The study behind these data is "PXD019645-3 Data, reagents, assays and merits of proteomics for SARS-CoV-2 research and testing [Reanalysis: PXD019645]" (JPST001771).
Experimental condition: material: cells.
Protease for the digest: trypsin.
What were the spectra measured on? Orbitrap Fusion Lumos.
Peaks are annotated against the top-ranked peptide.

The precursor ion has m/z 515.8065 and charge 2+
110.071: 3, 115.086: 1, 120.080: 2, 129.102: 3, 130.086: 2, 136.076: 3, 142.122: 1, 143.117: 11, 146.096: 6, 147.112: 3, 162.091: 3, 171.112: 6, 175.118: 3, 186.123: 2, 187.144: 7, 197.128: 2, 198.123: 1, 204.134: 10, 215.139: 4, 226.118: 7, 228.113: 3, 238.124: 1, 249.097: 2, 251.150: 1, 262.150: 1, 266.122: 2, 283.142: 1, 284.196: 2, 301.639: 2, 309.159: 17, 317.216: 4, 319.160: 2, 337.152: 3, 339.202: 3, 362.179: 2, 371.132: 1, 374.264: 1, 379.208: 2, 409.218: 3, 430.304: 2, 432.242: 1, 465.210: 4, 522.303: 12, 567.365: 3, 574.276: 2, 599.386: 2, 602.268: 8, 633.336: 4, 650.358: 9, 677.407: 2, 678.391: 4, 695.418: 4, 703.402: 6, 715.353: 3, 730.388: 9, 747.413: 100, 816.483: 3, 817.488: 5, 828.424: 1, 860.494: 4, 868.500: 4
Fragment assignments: 175.118 = y(1), 262.150 = y(2), 409.218 = y(3), 522.303 = y(4), 650.358 = y(5), 747.413 = y(6), 860.494 = y(7), 171.112 = b(2), 284.196 = b(3), 633.336 = y(5)-NH3, 730.388 = y(6)-NH3, 143.117 = a(2), 198.123 = internal PQ-CO, 226.118 = internal PQ, 339.202 = internal IPQ, 120.080 = F immonium
First choice: GIIPQLFSR
Certainty: almost certain
PTMs: none
Calculated monoisotopic mass: 1029.5971 Da
Precursor mass error: +1.3 ppm
Matched intensity: 54%
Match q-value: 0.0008